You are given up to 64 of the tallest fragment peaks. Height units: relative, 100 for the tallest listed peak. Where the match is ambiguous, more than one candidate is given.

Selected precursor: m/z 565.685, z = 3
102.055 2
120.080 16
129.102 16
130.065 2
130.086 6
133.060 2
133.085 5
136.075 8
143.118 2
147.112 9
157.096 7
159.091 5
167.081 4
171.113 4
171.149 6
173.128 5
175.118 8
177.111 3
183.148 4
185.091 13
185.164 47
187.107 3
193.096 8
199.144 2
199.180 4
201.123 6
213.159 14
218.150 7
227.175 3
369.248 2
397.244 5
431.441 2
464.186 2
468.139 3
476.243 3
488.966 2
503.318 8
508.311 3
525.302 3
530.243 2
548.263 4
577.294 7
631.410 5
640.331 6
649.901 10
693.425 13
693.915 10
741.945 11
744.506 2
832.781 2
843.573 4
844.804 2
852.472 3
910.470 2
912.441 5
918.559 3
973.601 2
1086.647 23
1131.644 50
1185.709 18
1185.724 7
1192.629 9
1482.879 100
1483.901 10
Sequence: VLPSIVNEVLKSVVAK, probability 0.99
Modified residues: none
Elemental formula: C78H139N19O22
Calculated monoisotopic mass: 1694.0342 Da
Matched intensity: 62%
Backbone bonds with an ion: 11 of 15
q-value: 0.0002
Taxon: Homo sapiens
Precursor neutral mass: 1694.033 Da
Order not fixed by the main ion series: V1-L2, N7-E8, S12-V14
Fragment assignments:
102.055 → imm E
129.102 → y1-H2O
130.086 → y1-NH3
143.118 → internal VA-CO
147.112 → y1
157.096 → internal PS-CO
167.081 → internal PS-H2O
171.113 → internal VA
171.149 → internal VV-CO
185.091 → internal PS
185.164 → a2
187.107 → internal SV
199.144 → internal VV
201.123 → y2-NH3
213.159 → b2
218.150 → y2
369.248 → a4
397.244 → b4
503.318 → y5
631.410 → y6
640.331 → internal PSIVNE
649.901 → y12(2+)
693.425 → y13(2+)
741.945 → y14(2+)
744.506 → y7
843.573 → y8
852.472 → b8
1086.647 → y10
1185.724 → y11
1482.879 → y14

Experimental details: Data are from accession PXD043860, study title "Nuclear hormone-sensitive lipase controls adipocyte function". The sample comes from Homo sapiens. Cleavage enzyme: trypsin. Instrument for these spectra: Q Exactive. Peaks come from MaxQuant's processed lists, in which most multiply charged fragments are given as 1+.